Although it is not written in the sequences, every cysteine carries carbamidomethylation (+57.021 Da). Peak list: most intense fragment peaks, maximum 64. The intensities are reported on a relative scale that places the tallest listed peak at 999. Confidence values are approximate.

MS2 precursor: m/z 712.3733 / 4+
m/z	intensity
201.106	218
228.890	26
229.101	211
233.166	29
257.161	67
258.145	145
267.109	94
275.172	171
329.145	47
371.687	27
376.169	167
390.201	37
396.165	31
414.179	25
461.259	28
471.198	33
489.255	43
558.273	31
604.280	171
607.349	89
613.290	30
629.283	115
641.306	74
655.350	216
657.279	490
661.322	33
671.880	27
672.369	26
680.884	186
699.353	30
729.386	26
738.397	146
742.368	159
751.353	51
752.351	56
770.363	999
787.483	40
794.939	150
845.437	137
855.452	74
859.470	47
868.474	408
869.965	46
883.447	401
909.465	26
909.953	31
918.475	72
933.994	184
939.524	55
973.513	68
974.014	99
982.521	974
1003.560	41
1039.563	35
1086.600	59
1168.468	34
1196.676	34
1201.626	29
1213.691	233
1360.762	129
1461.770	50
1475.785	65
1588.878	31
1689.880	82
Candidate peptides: {"HEFGWIIPMFLDFPLSERKLDQK": 0.99}
Precursor mass error: +0.5 ppm
Bonds covered: 16 of 22
From protein: Liver carboxylesterase 1 (Ces1, Q8VCC2)
Position in protein: 352-374
Observed mass: 2845.464 Da
Order not shown by the fragments: H1-E2, P14-L15, S16-E17, R18-L20, Q22-K23
Annotation: {"201.106": "int. PM-CO", "229.101": "int. PM", "257.161": "y2-H2O", "258.145": "y2-NH3", "267.109": "b2", "275.172": "y2", "329.145": "b5++", "376.169": "int. PMF", "390.201": "y3", "396.165": "b3-H2O", "414.179": "b3", "471.198": "b4", "489.255": "int. IPMF", "604.280": "int. PMFLD", "607.349": "y10++", "629.283": "a5", "655.350": "y16+++", "657.279": "b5", "671.880": "y11-H2O++", "672.369": "y11-NH3++", "680.884": "y11++", "729.386": "y12-H2O++", "738.397": "y12++", "742.368": "a6", "751.353": "int. PMFLDF", "752.351": "b6-H2O", "770.363": "b6", "787.483": "y6", "794.939": "y13++", "855.452": "a7", "859.470": "y14-H2O++", "868.474": "y14++", "883.447": "b7", "933.994": "y15++", "973.513": "y16-H2O++", "974.014": "y16-NH3++", "982.521": "y16++", "1003.560": "y8", "1086.600": "y18-H2O++", "1213.691": "y10", "1360.762": "y11", "1475.785": "y12", "1588.878": "y13"}

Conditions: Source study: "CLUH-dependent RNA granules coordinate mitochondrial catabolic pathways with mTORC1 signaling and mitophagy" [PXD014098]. The sample is from Mus musculus. The sample: material: primary hepatocytes; genotype: liver-specific Cluh knockout. For digestion, trypsin was used. MS/MS on Q Exactive, fragmentation by HCD.